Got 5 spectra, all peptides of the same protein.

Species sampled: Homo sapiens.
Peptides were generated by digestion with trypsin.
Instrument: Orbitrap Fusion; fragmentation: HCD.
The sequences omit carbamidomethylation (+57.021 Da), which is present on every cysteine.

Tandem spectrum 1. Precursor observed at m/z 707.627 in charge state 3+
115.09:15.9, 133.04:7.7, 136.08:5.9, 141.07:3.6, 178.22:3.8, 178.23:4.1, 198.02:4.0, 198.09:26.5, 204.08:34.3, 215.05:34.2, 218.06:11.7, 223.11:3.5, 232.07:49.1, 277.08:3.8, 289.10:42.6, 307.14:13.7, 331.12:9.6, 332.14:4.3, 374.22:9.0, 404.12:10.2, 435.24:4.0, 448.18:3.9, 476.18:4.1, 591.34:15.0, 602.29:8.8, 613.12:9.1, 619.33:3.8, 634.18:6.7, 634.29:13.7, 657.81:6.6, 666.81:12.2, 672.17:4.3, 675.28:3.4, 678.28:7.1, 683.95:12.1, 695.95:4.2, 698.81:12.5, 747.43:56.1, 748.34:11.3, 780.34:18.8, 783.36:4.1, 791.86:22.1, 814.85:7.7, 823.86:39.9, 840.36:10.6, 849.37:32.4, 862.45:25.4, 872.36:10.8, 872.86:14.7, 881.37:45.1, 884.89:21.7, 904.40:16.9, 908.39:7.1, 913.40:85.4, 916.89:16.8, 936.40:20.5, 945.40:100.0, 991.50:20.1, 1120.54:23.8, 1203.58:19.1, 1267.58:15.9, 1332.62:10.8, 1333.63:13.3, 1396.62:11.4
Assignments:
y2 307.14
y3 435.24
y4 591.34
y6 747.43
y6++ 374.22
y7 862.45
y8 991.50
y9 1120.54
y10 1267.58
y10++ 634.29
y11 1396.62
y11++ 698.81
y12++ 780.34
y13++ 823.86
y14++ 881.37
y15++ 916.89
y16++ 945.40
y17+++ 683.95
b2 232.07
b3 289.10
y10-CH4SO 1203.58
y10-CH4SO++ 602.29
y11-CH4SO 1332.62
y11-CH4SO++ 666.81
y12-CH4SO++ 748.34
y13-CH4SO++ 791.86
y13-H2O++ 814.85
y14-CH4SO++ 849.37
y14-H2O++ 872.36
y14-NH3++ 872.86
y15-CH4SO++ 884.89
y15-NH3++ 908.39
y16-CH4SO++ 913.40
y16-H2O++ 936.40
a2 204.08
int. CG 218.06
int. EM[Oxidation] 277.08
int. GADS 331.12
int. CGAD 404.12
imm C(cam) 133.04
imm Y 136.08
y11-CH4SO iso1 1333.63
Interpretation: ACGADSYEM[Oxidation]EEDGVRKCK [99%]

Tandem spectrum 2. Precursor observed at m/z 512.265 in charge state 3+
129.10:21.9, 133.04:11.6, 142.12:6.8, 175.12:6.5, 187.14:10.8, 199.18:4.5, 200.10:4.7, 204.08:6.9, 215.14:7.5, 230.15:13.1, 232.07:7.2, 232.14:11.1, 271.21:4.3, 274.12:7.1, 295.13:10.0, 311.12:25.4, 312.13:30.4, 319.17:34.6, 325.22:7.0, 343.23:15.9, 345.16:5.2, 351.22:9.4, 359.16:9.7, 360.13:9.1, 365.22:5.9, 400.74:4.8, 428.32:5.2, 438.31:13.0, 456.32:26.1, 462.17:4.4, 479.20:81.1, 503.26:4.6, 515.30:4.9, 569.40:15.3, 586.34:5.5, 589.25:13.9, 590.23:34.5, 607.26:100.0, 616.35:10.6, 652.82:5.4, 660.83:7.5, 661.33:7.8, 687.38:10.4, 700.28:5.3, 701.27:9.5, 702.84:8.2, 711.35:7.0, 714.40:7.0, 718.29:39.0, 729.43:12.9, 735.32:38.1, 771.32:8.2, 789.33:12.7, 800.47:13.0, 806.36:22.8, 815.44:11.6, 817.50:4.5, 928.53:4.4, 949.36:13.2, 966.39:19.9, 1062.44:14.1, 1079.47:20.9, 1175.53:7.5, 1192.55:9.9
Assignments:
y1 175.12
y2 232.14
y3 319.17
y4 479.20
y5 607.26
y6 735.32
y7 806.36
y8 966.39
y9 1079.47
y10 1192.55
y11++ 660.83
y12++ 711.35
b2 215.14
b3 343.23
b4 456.32
b5 569.40
b6 729.43
b6++ 365.22
b7 800.47
b7++ 400.74
b8 928.53
y4-NH3 462.17
y5-H2O 589.25
y5-NH3 590.23
y5-H2O++ 295.13
y6-NH3 718.29
y6-H2O++ 359.16
y7-NH3 789.33
y8-NH3 949.36
y9-NH3 1062.44
y10-NH3 1175.53
y12-NH3++ 702.84
b3-H2O 325.22
b4-H2O 438.31
a2 187.14
a4 428.32
int. AQ 200.10
int. CA-CO 204.08
int. TK 230.15
int. CA 232.07
int. IC 274.12
int. ICA 345.16
int. CAQ 360.13
int. KIIC 515.30
imm C(cam) 133.04
y11++ iso1 661.33
Interpretation: LTKIICAQQCSGR [99%]

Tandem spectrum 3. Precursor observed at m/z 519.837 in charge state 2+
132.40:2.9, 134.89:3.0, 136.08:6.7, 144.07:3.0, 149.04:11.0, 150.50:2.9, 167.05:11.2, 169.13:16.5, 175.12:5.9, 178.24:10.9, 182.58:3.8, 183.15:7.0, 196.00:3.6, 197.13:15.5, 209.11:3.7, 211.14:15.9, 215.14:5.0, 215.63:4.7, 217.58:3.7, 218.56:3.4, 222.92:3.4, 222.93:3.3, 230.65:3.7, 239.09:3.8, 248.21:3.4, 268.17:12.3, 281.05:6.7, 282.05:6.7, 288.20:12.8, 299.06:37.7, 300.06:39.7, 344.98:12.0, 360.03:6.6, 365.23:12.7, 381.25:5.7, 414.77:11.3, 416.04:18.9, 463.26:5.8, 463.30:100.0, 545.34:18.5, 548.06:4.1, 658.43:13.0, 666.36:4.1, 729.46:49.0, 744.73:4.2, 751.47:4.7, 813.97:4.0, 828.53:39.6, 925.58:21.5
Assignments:
y1 175.12
y2 288.20
y4 545.34
y5 658.43
y6 729.46
y6++ 365.23
y7 828.53
y7++ 414.77
y8 925.58
y8++ 463.30
b2 211.14
b4 381.25
b7 751.47
a2 183.15
int. PV-CO 169.13
int. PV 197.13
int. PVA 268.17
Interpretation: IPVAIKELR [99%]

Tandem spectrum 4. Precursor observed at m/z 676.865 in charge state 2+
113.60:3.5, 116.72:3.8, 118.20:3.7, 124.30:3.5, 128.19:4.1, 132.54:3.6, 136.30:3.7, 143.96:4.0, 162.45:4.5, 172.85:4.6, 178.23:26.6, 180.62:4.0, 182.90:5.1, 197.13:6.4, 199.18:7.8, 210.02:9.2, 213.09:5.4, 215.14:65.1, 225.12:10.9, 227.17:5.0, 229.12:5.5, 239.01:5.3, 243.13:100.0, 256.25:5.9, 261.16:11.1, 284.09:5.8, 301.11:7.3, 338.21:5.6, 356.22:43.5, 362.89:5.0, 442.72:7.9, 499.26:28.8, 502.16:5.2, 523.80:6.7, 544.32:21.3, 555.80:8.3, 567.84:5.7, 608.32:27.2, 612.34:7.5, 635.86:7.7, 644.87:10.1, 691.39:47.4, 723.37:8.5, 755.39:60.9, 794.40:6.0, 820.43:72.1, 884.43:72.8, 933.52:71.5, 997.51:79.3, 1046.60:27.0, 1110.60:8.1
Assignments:
y5 608.32
y6 755.39
y7 884.43
y7++ 442.72
y8 997.51
y8++ 499.26
y9 1110.60
y9++ 555.80
y10++ 612.34
b2 243.13
b3 356.22
y5-CH4SO 544.32
y6-CH4SO 691.39
y7-CH4SO 820.43
y8-CH4SO 933.52
y9-CH4SO 1046.60
y9-CH4SO++ 523.80
b2-H2O 225.12
b3-H2O 338.21
a2 215.14
p-CH4SO++ 644.87
int. LI-CO 199.18
int. LI 227.17
Interpretation: ELIIEFSKM[Oxidation]AR [99%]

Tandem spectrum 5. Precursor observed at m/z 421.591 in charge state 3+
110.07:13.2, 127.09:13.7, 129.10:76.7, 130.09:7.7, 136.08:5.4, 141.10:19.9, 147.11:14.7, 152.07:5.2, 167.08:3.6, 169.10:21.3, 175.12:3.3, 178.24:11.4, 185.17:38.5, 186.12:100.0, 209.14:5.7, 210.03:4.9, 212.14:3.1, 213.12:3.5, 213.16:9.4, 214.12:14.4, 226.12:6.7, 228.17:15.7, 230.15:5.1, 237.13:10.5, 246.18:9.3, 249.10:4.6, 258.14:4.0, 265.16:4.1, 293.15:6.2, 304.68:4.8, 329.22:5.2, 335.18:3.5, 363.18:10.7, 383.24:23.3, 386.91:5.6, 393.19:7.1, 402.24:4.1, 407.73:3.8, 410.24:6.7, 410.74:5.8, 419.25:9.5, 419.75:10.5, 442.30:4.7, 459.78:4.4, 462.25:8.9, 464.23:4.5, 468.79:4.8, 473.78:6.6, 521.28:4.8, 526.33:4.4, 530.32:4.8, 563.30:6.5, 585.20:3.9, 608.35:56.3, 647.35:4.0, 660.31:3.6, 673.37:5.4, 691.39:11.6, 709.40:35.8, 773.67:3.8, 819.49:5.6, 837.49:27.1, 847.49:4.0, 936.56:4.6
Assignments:
y1 147.11
y2 246.18
y3 383.24
y5 608.35
y5++ 304.68
y6 709.40
y7 837.49
y7++ 419.25
y8 936.56
y8++ 468.79
b2 214.12
y1-H2O 129.10
y1-NH3 130.09
y2-H2O 228.17
y6-H2O 691.39
y7-H2O 819.49
y7-H2O++ 410.24
y7-NH3++ 410.74
y8-H2O++ 459.78
a2 186.12
int. VL-CO 185.17
int. HV-CO 209.14
int. KT-H2O 212.14
int. VL 213.16
int. PQ 226.12
int. KT 230.15
int. HV 237.13
int. VKT 329.22
int. PQH 363.18
int. LVKT 442.30
int. PQHV 462.25
int. TPQH 464.23
imm H 110.07
Interpretation: NVLVKTPQHVK [99%]

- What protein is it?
  Epidermal growth factor receptor (EGFR, P00533).

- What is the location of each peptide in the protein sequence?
  LTKIICAQQCSGR (210-222), ACGADSYEMEEDGVRKCK (310-327), IPVAIKELR (740-748), NVLVKTPQHVK (842-852), ELIIEFSKMAR (963-973).

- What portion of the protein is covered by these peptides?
  The coverage comes to 62 of 1210 residues, or 5%.